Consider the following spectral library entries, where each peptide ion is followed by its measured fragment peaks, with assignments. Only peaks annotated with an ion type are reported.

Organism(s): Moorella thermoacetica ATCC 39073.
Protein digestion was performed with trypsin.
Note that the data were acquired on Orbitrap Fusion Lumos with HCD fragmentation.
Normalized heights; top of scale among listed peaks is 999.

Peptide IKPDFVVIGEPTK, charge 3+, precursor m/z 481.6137
120.0811	130	immonium F
129.1026	282	y1-H2O
147.1131	139	y1
171.1131	76	internal IG
199.1082	83	internal PT
213.0872	172	internal PD
248.1614	96	y2
322.6835	57	y6²⁺
327.2034	131	y3-H2O
345.2137	957	y3
360.1560	324	internal PDF
456.2453	93	y4-H2O
459.2244	317	internal PDFV
474.2540	59	y4
488.2502	72	internal KPDF
531.2781	999	y5
558.2928	138	internal PDFVV
584.3078	68	b5-NH3
601.3341	150	b5
644.3626	979	y6
683.3780	77	b6-NH3
700.4049	330	b6
743.4316	474	y7
799.4736	203	b7
Posterior probability: 99%